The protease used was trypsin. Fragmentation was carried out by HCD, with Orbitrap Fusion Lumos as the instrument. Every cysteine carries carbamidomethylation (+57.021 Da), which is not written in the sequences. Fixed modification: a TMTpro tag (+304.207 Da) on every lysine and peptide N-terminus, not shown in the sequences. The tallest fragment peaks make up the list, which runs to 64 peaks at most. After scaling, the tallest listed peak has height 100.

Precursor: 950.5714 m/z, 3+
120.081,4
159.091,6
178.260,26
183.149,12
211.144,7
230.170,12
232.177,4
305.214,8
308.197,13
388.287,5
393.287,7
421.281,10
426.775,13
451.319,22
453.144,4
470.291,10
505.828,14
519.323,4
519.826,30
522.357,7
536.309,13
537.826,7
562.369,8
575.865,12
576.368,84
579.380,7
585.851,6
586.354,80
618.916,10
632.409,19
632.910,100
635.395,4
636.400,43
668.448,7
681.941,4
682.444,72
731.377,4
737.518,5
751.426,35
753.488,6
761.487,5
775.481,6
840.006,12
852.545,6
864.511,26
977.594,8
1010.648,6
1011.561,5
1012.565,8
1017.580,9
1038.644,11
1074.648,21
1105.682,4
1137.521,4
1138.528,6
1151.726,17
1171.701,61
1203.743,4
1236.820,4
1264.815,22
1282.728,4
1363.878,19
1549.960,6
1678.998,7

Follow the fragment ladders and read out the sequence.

Since the precursor at m/z 950.5714 has charge 3+, its neutral mass is 2848.692 Da.

The y series is read from the C-terminus and starts from water plus a proton (19.018):
y1 451.319: +432.301 = K(+304.21)
y2 522.357: +71.038 = A
y3 579.380: +57.023 = G
y4 636.400: +57.020 = G
y5 751.426: +115.026 = D
y6 864.511: +113.085 = L/I
y7 977.594: +113.083 = L/I
y8 1074.648: +97.054 = P
y9 1171.701: +97.053 = P
Remaining mass between the last y ion and MH+: 1678.00 = a gap, left open

We read the b series from the N-terminus, starting from a proton (1.007):
b1 737.518: +736.511 = K(+304.21) with the terminal +304.21
b2 852.545: +115.027 = D
b 1038.644: +186.099 = tentatively W, or S + V, order unknown
b 1151.726: +113.082 = L/I
b 1264.815: +113.089 = L/I
b 1363.878: +99.063 = V
b 1549.960: +186.082 = W
b 1678.998: +129.038 = E

That gives KD<gap 186.099>LLVWEPPLLDGGAK; these steps do not settle the rest. Mass does not tell L from I, so L stands for either.

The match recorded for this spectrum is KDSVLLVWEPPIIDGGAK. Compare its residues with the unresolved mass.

The gap of 186.099 is SV, calculated 186.100.
Its calculated mass is 2848.688 Da, and the precursor gives 2848.692.

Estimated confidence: near certain, 99%
Peaks accounted for: 632.910 is b6++; 576.368 is b5++; 586.354 is y9++; 682.444 is b7++; 1171.701 is y9; 636.400 is y4; 751.426 is y5; 519.826 is b4++; 864.511 is y6; 451.319 is y1; 1264.815 is b6; 1074.648 is y8; 1363.878 is b7; 1151.726 is b5; 426.775 is b2++; 536.309 is internal PPIID; 308.197 is internal PPI; 840.006 is b9++; 183.149 is internal PI-CO; 1038.644 is b4; 421.281 is internal PPII; 470.291 is b3++; 977.594 is y7; 305.214 is intact tag; 211.144 is internal PI; 537.826 is y8++; 579.380 is y3; 1678.998 is b9; 522.357 is y2; 852.545 is b2; 1549.960 is b8; 775.481 is b8++; 159.091 is immonium W; 1010.648 is a4; 737.518 is b1; 1236.820 is a6; 1282.728 is y10-H2O